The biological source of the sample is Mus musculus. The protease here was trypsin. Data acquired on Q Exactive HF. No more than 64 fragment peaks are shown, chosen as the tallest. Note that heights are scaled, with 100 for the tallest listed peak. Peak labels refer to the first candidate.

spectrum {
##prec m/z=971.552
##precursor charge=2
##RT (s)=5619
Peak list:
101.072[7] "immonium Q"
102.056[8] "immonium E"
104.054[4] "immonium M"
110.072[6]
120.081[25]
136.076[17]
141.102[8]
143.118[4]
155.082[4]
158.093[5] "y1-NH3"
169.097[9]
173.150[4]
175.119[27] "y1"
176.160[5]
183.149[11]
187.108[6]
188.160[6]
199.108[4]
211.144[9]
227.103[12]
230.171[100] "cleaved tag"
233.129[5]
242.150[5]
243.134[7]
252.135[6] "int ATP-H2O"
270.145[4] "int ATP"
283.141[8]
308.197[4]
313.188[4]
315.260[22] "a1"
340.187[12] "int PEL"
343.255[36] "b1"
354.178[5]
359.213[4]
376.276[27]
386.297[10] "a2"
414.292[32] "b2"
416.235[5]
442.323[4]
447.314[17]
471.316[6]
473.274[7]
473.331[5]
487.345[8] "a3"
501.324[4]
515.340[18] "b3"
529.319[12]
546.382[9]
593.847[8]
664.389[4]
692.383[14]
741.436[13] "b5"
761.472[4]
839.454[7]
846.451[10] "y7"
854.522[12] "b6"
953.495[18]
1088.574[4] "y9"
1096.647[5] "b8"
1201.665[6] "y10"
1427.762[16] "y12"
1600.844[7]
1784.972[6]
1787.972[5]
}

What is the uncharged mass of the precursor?
The m/z less the proton mass (1.00728), all multiplied by 2, is 1941.089 Da.

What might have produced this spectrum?
(+229.16)-LATPELLEMAQVLER (confidence 99%)

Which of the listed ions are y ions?
y1, y7, y9, y10 and y12.

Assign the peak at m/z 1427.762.
It is y12 at m/z 1427.762: the last 12 residues (PELLEMAQVLER), charge 1+.

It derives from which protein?
eEF1A lysine and N-terminal methyltransferase (Mettl13, Q91YR5), residues 659 to 673.

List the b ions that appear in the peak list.
b1, b2, b3, b5, b6 and b8.